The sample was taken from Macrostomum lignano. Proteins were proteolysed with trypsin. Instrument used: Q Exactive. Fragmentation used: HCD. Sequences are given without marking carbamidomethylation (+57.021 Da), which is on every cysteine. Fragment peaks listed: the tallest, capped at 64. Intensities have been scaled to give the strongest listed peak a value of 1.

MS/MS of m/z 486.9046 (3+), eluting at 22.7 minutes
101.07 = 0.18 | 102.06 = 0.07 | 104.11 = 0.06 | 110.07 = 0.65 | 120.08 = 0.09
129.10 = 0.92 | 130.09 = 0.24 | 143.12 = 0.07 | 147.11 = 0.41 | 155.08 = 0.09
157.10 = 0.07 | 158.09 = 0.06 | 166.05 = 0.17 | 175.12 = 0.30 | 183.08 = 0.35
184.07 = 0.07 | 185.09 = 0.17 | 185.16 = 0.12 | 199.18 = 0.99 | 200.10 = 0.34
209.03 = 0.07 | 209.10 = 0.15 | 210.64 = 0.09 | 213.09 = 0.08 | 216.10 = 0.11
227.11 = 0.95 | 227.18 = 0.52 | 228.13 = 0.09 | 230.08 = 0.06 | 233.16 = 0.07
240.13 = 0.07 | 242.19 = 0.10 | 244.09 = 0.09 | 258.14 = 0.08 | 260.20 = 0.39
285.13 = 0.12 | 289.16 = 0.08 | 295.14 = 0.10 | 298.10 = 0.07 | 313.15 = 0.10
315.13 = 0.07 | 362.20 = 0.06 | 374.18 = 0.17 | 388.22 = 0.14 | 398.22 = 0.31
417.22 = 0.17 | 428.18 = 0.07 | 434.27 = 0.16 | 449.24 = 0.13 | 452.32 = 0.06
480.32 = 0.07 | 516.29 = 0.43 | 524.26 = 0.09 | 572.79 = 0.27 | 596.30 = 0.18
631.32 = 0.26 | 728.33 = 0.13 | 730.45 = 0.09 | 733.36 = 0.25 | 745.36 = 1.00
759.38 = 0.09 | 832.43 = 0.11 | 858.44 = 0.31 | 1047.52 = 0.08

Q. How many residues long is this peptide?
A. It has 13 residues.

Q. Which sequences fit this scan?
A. AQDPSQVHFSSQK (0.99)

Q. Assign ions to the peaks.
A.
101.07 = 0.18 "Q immonium" | 102.06 = 0.07 "?" | 104.11 = 0.06 "?" | 110.07 = 0.65 "H immonium" | 120.08 = 0.09 "F immonium"
129.10 = 0.92 "y1-H2O" | 130.09 = 0.24 "y1-NH3" | 143.12 = 0.07 "?" | 147.11 = 0.41 "y1" | 155.08 = 0.09 "?"
157.10 = 0.07 "?" | 158.09 = 0.06 "?" | 166.05 = 0.17 "?" | 175.12 = 0.30 "?" | 183.08 = 0.35 "b2-NH3"
184.07 = 0.07 "?" | 185.09 = 0.17 "?" | 185.16 = 0.12 "?" | 199.18 = 0.99 "?" | 200.10 = 0.34 "b2"
209.03 = 0.07 "?" | 209.10 = 0.15 "?" | 210.64 = 0.09 "?" | 213.09 = 0.08 "?" | 216.10 = 0.11 "?"
227.11 = 0.95 "?" | 227.18 = 0.52 "?" | 228.13 = 0.09 "?" | 230.08 = 0.06 "?" | 233.16 = 0.07 "?"
240.13 = 0.07 "?" | 242.19 = 0.10 "?" | 244.09 = 0.09 "?" | 258.14 = 0.08 "y2-NH3" | 260.20 = 0.39 "?"
285.13 = 0.12 "?" | 289.16 = 0.08 "?" | 295.14 = 0.10 "int PSQ-H2O" | 298.10 = 0.07 "b3-NH3" | 313.15 = 0.10 "int PSQ"
315.13 = 0.07 "b3" | 362.20 = 0.06 "y3" | 374.18 = 0.17 "?" | 388.22 = 0.14 "?" | 398.22 = 0.31 "?"
417.22 = 0.17 "?" | 428.18 = 0.07 "int QDPS" | 434.27 = 0.16 "?" | 449.24 = 0.13 "y4" | 452.32 = 0.06 "?"
480.32 = 0.07 "?" | 516.29 = 0.43 "?" | 524.26 = 0.09 "y9^2+" | 572.79 = 0.27 "y10^2+" | 596.30 = 0.18 "y5"
631.32 = 0.26 "?" | 728.33 = 0.13 "?" | 730.45 = 0.09 "?" | 733.36 = 0.25 "y6" | 745.36 = 1.00 "?"
759.38 = 0.09 "?" | 832.43 = 0.11 "y7" | 858.44 = 0.31 "?" | 1047.52 = 0.08 "y9"

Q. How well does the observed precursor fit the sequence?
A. A theoretical m/z of 486.9039 puts the error at +1.4 ppm.

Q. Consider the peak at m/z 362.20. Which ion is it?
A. The signal at m/z 362.20 is annotated y3: the last 3 residues (SQK), charge 1+.

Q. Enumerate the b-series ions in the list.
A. b2 and b3.

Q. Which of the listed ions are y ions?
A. y1, y3, y4, y5, y6, y7, y9 and y10.